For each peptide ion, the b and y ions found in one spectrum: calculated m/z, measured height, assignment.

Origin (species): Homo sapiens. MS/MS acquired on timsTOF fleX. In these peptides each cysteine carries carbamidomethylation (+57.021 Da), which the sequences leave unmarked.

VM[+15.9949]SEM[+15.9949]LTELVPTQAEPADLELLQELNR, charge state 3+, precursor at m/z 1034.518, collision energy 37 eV
402.246,39 (y(3))
531.289,29 (y(4))
610.221,41 (b(5))
659.347,34 (y(5))
705.883,32 (y(12)++)
723.305,55 (b(6))
770.404,26 (y(13)++)
772.431,24 (y(6))
824.353,24 (b(7))
885.515,24 (y(7))
953.395,30 (b(8))
969.002,62 (y(17)++)
1014.558,35 (y(8))
1018.537,100 (y(18)++)
1066.479,47 (b(9))
1075.079,31 (y(19)++)
1127.642,18 (y(9))
1165.548,37 (b(10))
1363.648,15 (b(12))
1410.759,25 (y(12))
1610.838,15 (y(14))
1691.787,15 (b(15))

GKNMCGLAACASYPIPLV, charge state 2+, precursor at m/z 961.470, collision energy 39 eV
328.223,58 (y(3))
431.207,70 (b(4))
441.307,100 (y(4))
538.360,66 (y(5))
701.423,70 (y(6))
761.343,11 (b(7))
832.380,30 (b(8))
903.418,50 (b(9))
1063.448,34 (b(10))
1384.581,61 (b(13))
1594.718,12 (b(15))

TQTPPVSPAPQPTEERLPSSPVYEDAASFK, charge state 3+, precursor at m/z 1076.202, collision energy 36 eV
624.335,22 (b(6))
711.367,59 (b(7))
1051.032,55 (b(20)++)
1174.574,45 (y(21)++)
1258.619,53 (y(23)++)
1302.669,57 (b(13))
1397.658,41 (y(13))
1499.246,100 (y(28)++)

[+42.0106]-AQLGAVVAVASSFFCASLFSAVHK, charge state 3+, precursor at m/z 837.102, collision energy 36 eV
412.219,35 (b(4))
483.256,87 (b(5))
582.325,79 (b(6))
681.393,15 (b(7))
752.430,82 (b(8))
851.499,44 (b(9))
964.490,100 (y(18)++)
1014.025,84 (y(19)++)
1182.096,15 (b(23)++)
1266.630,15 (y(11))

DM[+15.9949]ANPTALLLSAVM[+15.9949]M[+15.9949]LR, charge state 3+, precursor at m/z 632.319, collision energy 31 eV
420.209,100 (y(7)++)
448.150,10 (b(4))
582.274,17 (y(4))
646.250,40 (b(6))
681.342,40 (y(5))
717.287,59 (b(7))
724.404,55 (y(13)++)
752.379,61 (y(6))
830.371,46 (b(8))
839.411,47 (y(7))
943.455,16 (b(9))
952.495,12 (y(8))
1065.579,19 (y(9))
1178.664,38 (y(10))
1249.701,18 (y(11))

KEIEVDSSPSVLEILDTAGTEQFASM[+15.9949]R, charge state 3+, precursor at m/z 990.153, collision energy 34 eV
409.186,77 (y(3))
627.292,11 (y(5))
707.359,71 (b(13)++)
714.367,54 (b(6))
755.350,51 (y(6))
763.901,24 (b(14)++)
877.957,82 (b(16)++)
884.393,10 (y(7))
963.999,52 (b(18)++)
985.441,26 (y(8))
985.484,10 (b(9))
992.488,26 (y(18)++)
992.510,22 (b(19)++)
1042.462,55 (y(9))
1113.499,25 (y(10))
1128.047,33 (y(21)++)
1171.584,53 (b(11))
1245.118,56 (b(23)++)
1280.637,100 (b(24)++)
1324.153,56 (b(25)++)
1329.574,12 (y(12))
1413.711,51 (b(13))
1526.795,22 (b(14))

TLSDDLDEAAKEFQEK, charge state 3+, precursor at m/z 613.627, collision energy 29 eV
654.328,21 (y(11)++)
711.841,3 (y(12)++)
769.354,35 (y(13)++)
808.420,20 (y(6))
812.870,100 (y(14)++)
869.413,15 (y(15)++)
879.457,10 (y(7))
1194.564,21 (y(10))

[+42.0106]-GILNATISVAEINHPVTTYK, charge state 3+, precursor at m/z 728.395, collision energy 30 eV
411.224,41 (y(3))
612.335,100 (b(6))
786.425,6 (y(14)++)
836.949,46 (y(15)++)
929.489,70 (y(17)++)
986.031,94 (y(18)++)
1042.573,36 (y(19)++)

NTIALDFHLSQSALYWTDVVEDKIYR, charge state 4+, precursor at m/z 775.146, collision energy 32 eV
329.182,7 (b(3))
400.219,63 (b(4))
451.266,30 (y(3))
461.753,100 (y(7)++)
511.287,80 (y(8)++)
513.303,34 (b(5))
579.361,8 (y(4))
694.388,46 (y(5))
699.854,60 (b(13)++)
712.364,57 (y(11)++)
793.896,50 (y(12)++)
823.431,45 (y(6))
850.438,34 (y(13)++)
885.957,49 (y(14)++)
912.457,20 (b(8))
922.499,51 (y(7))
929.473,39 (y(15)++)
1021.568,26 (y(8))
1037.018,38 (y(17)++)
1039.005,19 (b(18)++)
1093.560,58 (y(18)++)
1112.573,8 (b(10))
1136.595,16 (y(9))
1138.073,17 (b(20)++)
1237.642,7 (y(10))

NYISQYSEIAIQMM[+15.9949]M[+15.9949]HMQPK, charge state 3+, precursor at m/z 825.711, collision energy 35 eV
278.114,44 (b(2))
372.224,45 (y(3))
391.198,51 (b(3))
478.230,46 (b(4))
606.288,53 (b(5))
745.853,42 (y(12)++)
769.352,63 (b(6))
810.374,51 (y(13)++)
934.394,58 (y(7))
935.422,100 (y(15)++)
999.451,47 (y(16)++)
1042.967,58 (y(17)++)
1099.509,52 (y(18)++)
1193.493,37 (y(9))

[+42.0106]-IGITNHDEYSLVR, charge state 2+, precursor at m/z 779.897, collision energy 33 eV
637.367,89 (y(5))
922.427,49 (b(8))
1018.495,100 (y(8))
1132.538,55 (y(9))
1233.586,47 (y(10))
1346.670,70 (y(11))